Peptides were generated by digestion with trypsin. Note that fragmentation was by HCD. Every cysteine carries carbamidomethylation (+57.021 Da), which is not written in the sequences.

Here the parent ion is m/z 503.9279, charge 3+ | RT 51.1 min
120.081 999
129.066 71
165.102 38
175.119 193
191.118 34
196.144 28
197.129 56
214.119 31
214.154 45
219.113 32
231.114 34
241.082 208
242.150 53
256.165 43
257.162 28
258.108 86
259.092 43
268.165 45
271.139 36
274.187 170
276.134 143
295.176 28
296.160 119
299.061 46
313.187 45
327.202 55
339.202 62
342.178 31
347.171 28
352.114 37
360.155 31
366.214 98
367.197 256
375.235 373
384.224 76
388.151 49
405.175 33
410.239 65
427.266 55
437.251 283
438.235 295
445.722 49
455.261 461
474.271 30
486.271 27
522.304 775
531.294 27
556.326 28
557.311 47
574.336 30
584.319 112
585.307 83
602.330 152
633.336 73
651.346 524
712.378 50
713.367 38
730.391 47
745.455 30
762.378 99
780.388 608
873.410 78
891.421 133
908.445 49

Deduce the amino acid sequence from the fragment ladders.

Precursor m/z = 503.9279, charge = 3+, neutral mass = 1508.762 Da.

Series: y; read from: C-terminus; start: water plus a proton (19.018):
y1 175.119: +156.101 = R
y2 274.187: +99.068 = V
y3 375.235: +101.048 = T
y4 522.304: +147.069 = F
y5 651.346: +129.042 = E
y6 780.388: +129.042 = E
y7 908.445: +128.057 = Q
Remainder from the last y ion to MH+: 601.32 = a gap, left open

b ladder, read from the N-terminal end, beginning with a proton (1.007):
b2 242.150: +241.143 = a gap consistent with L/I + Q
b3 313.187: +71.037 = A
b4 384.224: +71.037 = A
b5 455.261: +71.037 = A
b6 602.330: +147.069 = F
b7 730.391: +128.061 = Q

Partial sequence: <gap 241.143>AAAFQEEFTVR.

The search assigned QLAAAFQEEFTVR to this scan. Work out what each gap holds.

Gap 241.143 -> QL (241.143)
The peptide's calculated mass is 1508.762 Da.

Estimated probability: 99%
Marked peaks: 175.119 -> y1, 274.187 -> y2, 375.235 -> y3, 522.304 -> y4, 651.346 -> y5, 780.388 -> y6, 908.445 -> y7, 242.150 -> b2, 313.187 -> b3, 384.224 -> b4, 455.261 -> b5, 602.330 -> b6, 730.391 -> b7, 257.162 -> y2-NH3, 633.336 -> y5-H2O, 762.378 -> y6-H2O, 891.421 -> y7-NH3, 445.722 -> y7-H2O++, 295.176 -> b3-H2O, 296.160 -> b3-NH3, 366.214 -> b4-H2O, 367.197 -> b4-NH3, 437.251 -> b5-H2O, 438.235 -> b5-NH3, 584.319 -> b6-H2O, 585.307 -> b6-NH3, 712.378 -> b7-H2O, 713.367 -> b7-NH3, 214.154 -> a2, 427.266 -> a5, 574.336 -> a6, 191.118 -> internal AF-CO, 214.119 -> internal AAA, 219.113 -> internal AF, 241.082 -> internal EE-H2O, 256.165 -> internal LAA, 258.108 -> internal QE, 259.092 -> internal EE, 276.134 -> internal FQ, 327.202 -> internal LAAA, 347.171 -> internal AFQ, 405.175 -> internal FQE, 120.081 -> F immonium